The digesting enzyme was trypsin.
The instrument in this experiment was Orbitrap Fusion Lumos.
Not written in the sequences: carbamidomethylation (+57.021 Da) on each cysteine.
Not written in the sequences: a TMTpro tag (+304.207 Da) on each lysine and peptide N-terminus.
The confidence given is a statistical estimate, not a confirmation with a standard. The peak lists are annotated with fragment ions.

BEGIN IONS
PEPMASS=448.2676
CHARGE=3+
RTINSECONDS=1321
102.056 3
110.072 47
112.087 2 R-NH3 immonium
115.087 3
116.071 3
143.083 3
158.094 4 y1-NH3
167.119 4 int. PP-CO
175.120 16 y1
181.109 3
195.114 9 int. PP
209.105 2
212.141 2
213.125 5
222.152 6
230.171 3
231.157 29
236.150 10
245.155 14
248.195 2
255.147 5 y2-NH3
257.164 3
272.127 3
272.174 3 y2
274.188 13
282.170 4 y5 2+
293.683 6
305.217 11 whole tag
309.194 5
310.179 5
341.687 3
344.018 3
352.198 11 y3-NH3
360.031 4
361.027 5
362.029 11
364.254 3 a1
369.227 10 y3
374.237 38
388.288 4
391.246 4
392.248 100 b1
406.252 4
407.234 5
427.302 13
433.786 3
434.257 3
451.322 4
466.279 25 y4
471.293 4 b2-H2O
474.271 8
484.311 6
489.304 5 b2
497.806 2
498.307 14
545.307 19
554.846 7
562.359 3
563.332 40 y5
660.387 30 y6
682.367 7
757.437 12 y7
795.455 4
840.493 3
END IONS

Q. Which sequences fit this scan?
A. SPPPPPPPPR
Confidence: high, 99%
Next best: -
Likely interfering peptide: EKELHAAEVR (4+), giving 274.19 is y2, 474.27 is y4, 545.31 is y5, 682.37 is y6, 795.46 is y7